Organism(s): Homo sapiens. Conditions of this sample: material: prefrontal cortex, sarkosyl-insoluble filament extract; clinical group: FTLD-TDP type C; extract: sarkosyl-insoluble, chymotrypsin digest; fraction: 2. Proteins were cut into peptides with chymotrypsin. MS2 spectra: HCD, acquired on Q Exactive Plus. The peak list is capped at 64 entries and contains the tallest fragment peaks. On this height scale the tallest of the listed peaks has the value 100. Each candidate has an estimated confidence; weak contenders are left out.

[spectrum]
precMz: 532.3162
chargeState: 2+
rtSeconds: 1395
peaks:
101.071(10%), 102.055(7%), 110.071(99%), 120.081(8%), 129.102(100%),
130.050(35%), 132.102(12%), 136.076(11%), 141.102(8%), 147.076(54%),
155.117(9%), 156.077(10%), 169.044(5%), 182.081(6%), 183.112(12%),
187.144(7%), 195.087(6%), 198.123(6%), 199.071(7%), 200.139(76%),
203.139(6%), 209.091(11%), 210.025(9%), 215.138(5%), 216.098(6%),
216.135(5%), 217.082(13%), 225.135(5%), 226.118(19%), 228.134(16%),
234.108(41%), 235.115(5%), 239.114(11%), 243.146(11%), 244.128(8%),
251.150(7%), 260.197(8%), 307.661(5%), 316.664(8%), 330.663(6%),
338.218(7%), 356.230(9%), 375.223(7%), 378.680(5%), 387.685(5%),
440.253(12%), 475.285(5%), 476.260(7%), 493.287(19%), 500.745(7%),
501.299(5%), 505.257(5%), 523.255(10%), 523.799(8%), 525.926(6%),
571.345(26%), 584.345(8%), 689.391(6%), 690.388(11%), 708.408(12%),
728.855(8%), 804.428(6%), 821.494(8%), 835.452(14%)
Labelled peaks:
mz,ion
132.102,y1
260.197,y2
375.223,y3
571.345,y5
708.408,y6
821.494,y7
243.146,b2
356.230,b3
493.287,b4
804.428,b7
690.388,y6-H2O
225.135,b2-H2O
226.118,b2-NH3
338.218,b3-H2O
475.285,b4-H2O
476.260,b4-NH3
523.799,parent-NH3 2+
440.253,internal PVDK
110.071,imm H
Top hit: NKIHPVDKL 0.99
PTMs: none
Formula: C48H82N14O13
Calculated monoisotopic mass: 1062.6186 Da
Precursor error: -0.7 ppm
Explained intensity: 32%
Backbone bonds with an ion: 6 of 8
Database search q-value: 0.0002
Order taken from the database: N1-K2, P5-V6